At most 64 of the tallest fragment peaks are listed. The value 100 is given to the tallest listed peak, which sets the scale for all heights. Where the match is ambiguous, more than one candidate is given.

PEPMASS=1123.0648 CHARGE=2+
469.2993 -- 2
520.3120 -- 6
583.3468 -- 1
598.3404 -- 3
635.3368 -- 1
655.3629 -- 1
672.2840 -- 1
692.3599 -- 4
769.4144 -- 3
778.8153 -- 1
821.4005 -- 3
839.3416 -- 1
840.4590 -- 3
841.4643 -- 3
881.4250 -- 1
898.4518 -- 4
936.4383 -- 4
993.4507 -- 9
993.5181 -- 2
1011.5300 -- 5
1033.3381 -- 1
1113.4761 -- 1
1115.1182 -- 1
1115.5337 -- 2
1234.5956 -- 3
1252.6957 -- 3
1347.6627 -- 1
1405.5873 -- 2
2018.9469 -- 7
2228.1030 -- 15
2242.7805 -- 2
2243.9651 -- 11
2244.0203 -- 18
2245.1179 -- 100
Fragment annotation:
y4 520.3120
y5 +D 635.3368
y6 +G 692.3599
y7 +E 821.4005
y8 +D 936.4383
y9 +G 993.4507
y11 +LQ 1234.5956
y12 +I 1347.6627
y18 2018.9469
b4 469.2993
b5 +E 598.3404
b6 +G 655.3629
b7 +N 769.4144
b8 +E 898.4518
b9 +I 1011.5300
b11 +LQ 1252.6957
b8-NH3 881.4250
b9-H2O 993.5181
p 2245.1179
Rank 1: IIIEEGNEILQGDEGDPYLK (0.99)
PTMs: none | Elemental formula: C99H157N23O36 | Precursor mass error: -0.5 ppm | Intensity explained: 72% | Bonds covered: 13 of 19 | Order taken from the database: I3-E4, L10-Q11, P17-K20

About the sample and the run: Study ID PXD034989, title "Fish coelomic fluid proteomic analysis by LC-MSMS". Protease used: trypsin. The instrument in this experiment was timsTOF Pro.